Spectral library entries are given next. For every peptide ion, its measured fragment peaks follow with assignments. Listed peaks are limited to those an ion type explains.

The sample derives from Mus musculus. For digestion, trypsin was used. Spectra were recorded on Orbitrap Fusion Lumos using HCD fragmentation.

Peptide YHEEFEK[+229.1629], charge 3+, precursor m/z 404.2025
559.215; 11 (b4+)
541.204; 2 (b4-H2O+)
531.220; 4 (a4+)
505.318; 27 (y2+)
487.308; 34 (y2-H2O+)
430.172; 48 (b3+)
412.162; 8 (b3-H2O+)
396.152; 8 (internal HEE)
378.141; 16 (internal HEE-H2O)
376.276; 96 (y1+)
359.250; 3 (y1-NH3+)
301.130; 81 (b2+)
283.119; 1 (b2-H2O+)
273.135; 15 (a2+)
267.109; 12 (internal HE)
259.093; 2 (internal EE)
249.098; 5 (internal HE-H2O)
244.158; 3 (y2-H2O++)
241.082; 2 (internal EE-H2O)
239.114; 3 (internal HE-CO)
230.170; 23 (tag ion)
136.076; 10 (immonium Y)
120.081; 100 (immonium F)
Est. probability: 0.98

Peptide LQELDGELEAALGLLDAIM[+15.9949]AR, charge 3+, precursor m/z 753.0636
1295.732; 9 (y13-CH4SO+)
1169.571; 18 (b11+)
1095.652; 13 (y11-CH4SO+)
1088.616; 9 (y10+)
1027.496; 24 (b9+)
1024.615; 18 (y10-CH4SO+)
975.526; 38 (y9+)
911.531; 100 (y9-CH4SO+)
898.451; 26 (b8+)
854.511; 11 (y8-CH4SO+)
805.424; 25 (y7+)
785.368; 44 (b7+)
741.426; 57 (y7-CH4SO+)
692.340; 55 (y6+)
639.298; 8 (b6-NH3+)
628.342; 58 (y6-CH4SO+)
599.303; 11 (b5+)
577.313; 22 (y5+)
513.315; 56 (y5-CH4SO+)
506.277; 16 (y4+)
484.278; 12 (b4+)
442.277; 10 (y4-CH4SO+)
415.183; 10 (internal ELDG)
393.192; 9 (y3+)
371.192; 18 (b3+)
353.183; 8 (b3-H2O+)
329.194; 10 (y3-CH4SO+)
284.195; 8 (internal LGL)
246.156; 15 (y2+)
242.150; 29 (b2+)
225.123; 14 (b2-NH3+)
175.119; 26 (y1+)
158.092; 8 (y1-NH3+)
Est. probability: 0.99

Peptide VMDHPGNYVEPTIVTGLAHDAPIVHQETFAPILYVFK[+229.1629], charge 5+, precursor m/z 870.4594
1895.935; 4 (b18+ 13C)
1894.937; 2 (b18+)
1823.897; 3 (b17+)
1552.753; 3 (b14+)
1453.689; 3 (b13+)
1340.593; 3 (b12+)
1333.166; 5 (b25++ 13C)
1332.665; 3 (b25++)
1322.583; 3 (b12-H2O+)
1264.637; 14 (b24++ 13C)
1264.136; 8 (b24++)
1215.103; 8 (b23++ 13C)
1214.602; 4 (b23++)
1142.493; 17 (b10+)
1110.034; 11 (b21++ 13C)
1109.533; 6 (b21++)
1081.198; 15 (b30+++ 13C)
1080.865; 4 (b30+++)
1074.517; 7 (b20++ 13C)
1074.014; 4 (b20++)
1057.520; 6 (b29+++ 13C)
1057.186; 2 (b29+++)
1013.450; 8 (b9+)
1008.161; 3 (b28+++)
974.814; 12 (b27+++ 13C)
974.480; 4 (b27+++)
931.799; 5 (b26+++ 13C)
931.468; 2 (b26+++)
914.382; 8 (b8+)
898.559; 5 (y5+)
785.475; 23 (y4+)
751.319; 3 (b7+)
718.839; 3 (b13-H2O++ 13C)
718.339; 3 (b13-H2O++)
661.795; 2 (b12-H2O++)
660.298; 4 (internal PGNYVE)
637.276; 2 (b6+)
622.412; 33 (y3+)
523.344; 100 (y2+)
483.202; 13 (b4+)
455.207; 10 (a4+)
432.188; 2 (internal PGNY)
395.167; 2 (internal HQE)
376.276; 32 (y1+)
324.228; 2 (internal PIL)
277.155; 2 (internal LY)
269.124; 2 (internal PGN)
266.125; 2 (internal HQ)
263.139; 2 (internal YV)
253.093; 2 (internal DH)
249.159; 4 (internal LY-CO)
235.144; 7 (internal YV-CO)
230.170; 7 (tag ion)
225.098; 4 (internal DH-CO)
211.144; 4 (internal PI)
183.149; 5 (internal PI-CO)
136.075; 33 (immonium Y)
120.081; 5 (immonium F)
Est. probability: 0.99

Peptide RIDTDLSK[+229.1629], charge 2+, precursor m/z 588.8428
907.492; 34 (y6+)
889.481; 4 (y6-H2O+)
801.410; 13 (b7+)
792.466; 56 (y5+)
784.384; 6 (b7-NH3+)
774.456; 3 (y5-H2O+)
773.414; 4 (a7+)
714.378; 5 (b6+)
697.352; 4 (b6-NH3+)
691.418; 18 (y4+)
674.390; 4 (y4-NH3+)
601.294; 86 (b5+)
584.267; 48 (b5-NH3+)
580.329; 100 (prec-NH3++)
579.837; 23 (prec-H2O++)
576.391; 77 (y3+)
486.266; 7 (b4+)
469.240; 4 (b4-NH3+)
463.307; 30 (y2+)
385.219; 81 (b3+)
376.275; 34 (y1+)
368.192; 18 (b3-NH3+)
332.109; 3 (internal DTD)
314.099; 3 (internal DTD-H2O)
270.192; 8 (b2+)
253.166; 9 (b2-NH3+)
242.197; 6 (a2+)
230.170; 52 (tag ion)
Est. probability: 0.99